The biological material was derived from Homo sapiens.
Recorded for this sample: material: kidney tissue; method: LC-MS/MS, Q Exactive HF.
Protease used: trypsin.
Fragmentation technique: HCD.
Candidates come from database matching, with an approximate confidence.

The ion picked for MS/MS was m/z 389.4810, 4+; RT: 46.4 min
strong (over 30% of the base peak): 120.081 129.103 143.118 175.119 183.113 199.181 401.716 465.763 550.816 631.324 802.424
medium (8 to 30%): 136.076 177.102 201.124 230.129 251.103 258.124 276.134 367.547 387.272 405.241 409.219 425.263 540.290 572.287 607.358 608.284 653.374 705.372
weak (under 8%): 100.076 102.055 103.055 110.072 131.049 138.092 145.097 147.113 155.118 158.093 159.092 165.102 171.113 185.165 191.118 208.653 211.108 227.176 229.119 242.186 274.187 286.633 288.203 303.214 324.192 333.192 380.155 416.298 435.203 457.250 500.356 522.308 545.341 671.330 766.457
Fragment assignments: 175.12 = y1, 303.21 = y2, 416.30 = y3, 208.65 = y3++, 545.34 = y4, 705.37 = y5, 802.42 = y6, 401.72 = y6++, 465.76 = y7++, 522.31 = y8++, 550.82 = y9++, 367.55 = y9+++, 607.36 = y10++, 405.24 = y10+++, 229.12 = b2, 158.09 = y1-NH3, 457.25 = y7-NH3++, 211.11 = b2-H2O, 324.19 = b3-H2O, 102.06 = a1, 201.12 = a2
Leading candidate: EVLLGLKPC[+57.0215]EIKR
Estimated probability: 99%
Alternatives: none in contention
Formula: C69H123N19O19S
Protein match: Rho guanine nucleotide exchange factor 12 (ARHGEF12, Q9NZN5)
Location: 776-788
Organism: Homo sapiens
Order not shown by the fragments: E1-V2